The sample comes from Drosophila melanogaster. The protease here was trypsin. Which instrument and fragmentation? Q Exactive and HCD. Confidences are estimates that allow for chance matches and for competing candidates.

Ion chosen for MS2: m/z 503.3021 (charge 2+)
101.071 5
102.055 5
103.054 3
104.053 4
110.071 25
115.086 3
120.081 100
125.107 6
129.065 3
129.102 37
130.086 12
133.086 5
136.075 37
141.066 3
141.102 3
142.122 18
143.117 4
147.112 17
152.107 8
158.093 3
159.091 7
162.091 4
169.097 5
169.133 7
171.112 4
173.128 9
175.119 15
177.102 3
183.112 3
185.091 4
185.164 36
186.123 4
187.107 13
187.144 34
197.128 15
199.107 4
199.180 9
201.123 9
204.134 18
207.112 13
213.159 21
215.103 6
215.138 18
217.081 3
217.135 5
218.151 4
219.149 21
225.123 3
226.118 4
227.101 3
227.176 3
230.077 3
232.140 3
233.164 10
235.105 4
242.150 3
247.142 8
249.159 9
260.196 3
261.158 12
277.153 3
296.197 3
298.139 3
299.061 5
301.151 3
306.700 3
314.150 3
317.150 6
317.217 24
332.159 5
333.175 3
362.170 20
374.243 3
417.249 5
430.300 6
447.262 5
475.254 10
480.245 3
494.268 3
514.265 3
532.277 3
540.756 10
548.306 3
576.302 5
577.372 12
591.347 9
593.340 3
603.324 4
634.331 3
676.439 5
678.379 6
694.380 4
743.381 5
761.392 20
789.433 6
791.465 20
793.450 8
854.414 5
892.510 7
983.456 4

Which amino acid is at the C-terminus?
Lysine (K)

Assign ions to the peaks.
147.112 y1
218.151 y2
333.175 y3
480.245 y4
593.340 y5
694.380 y6
793.450 y7
213.159 b2
129.102 y1-H2O
130.086 y1-NH3
201.123 y2-NH3
576.302 y5-NH3
185.164 a2
120.081 imm(F)

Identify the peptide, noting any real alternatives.
  VLVTLFDAK [high]

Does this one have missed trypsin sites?
Missed cleavages: none.